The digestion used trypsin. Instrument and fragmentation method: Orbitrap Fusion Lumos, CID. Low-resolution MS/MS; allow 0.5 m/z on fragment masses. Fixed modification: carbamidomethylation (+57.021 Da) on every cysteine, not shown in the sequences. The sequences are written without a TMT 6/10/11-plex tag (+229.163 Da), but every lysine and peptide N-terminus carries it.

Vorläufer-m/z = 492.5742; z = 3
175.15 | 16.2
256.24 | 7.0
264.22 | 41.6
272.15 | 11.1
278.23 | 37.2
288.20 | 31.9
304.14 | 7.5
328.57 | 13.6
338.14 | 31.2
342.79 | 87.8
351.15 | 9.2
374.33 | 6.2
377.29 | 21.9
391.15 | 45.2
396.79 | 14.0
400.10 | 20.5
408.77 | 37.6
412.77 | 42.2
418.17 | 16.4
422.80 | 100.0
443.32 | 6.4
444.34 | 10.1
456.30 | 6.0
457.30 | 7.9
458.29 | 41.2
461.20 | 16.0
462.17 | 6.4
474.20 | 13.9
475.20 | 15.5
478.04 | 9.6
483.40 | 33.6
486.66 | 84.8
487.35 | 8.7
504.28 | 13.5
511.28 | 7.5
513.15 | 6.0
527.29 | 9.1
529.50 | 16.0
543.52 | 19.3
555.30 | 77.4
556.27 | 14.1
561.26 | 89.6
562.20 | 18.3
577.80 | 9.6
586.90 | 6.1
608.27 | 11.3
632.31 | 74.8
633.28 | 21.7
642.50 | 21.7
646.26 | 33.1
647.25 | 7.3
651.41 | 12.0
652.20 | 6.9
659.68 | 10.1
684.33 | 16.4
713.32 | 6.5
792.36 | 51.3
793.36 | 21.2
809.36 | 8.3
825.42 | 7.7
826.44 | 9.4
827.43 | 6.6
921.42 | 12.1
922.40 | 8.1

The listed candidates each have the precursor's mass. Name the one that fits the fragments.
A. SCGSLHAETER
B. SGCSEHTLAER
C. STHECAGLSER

Best fit: C

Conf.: confident
Fragment assignments:
ion	m/z
y1 +R	175.15
y2 +E	304.14
y3 +S	391.15
y4 +L	504.28
y5 +G	561.26
y6 +A	632.31
y7 +C	792.36
y7++	396.79
y8 +E	921.42
y8++	461.20
b2 +ST	418.17
b3 +H	555.30
b3++	278.23
b4 +E	684.33
b4++	342.79
b5++ +C	422.80
b6++ +A	458.29
b8++ +GL	543.52
b9++ +S	586.90
b10++ +E	651.41
y5-H2O++	272.15
b9-H2O++	577.80
b10-H2O++	642.50
a3	527.29
b3 M+1	556.27
y5 M+1	562.20
y6 M+1	633.28
y7 M+1	793.36
y8 M+1	922.40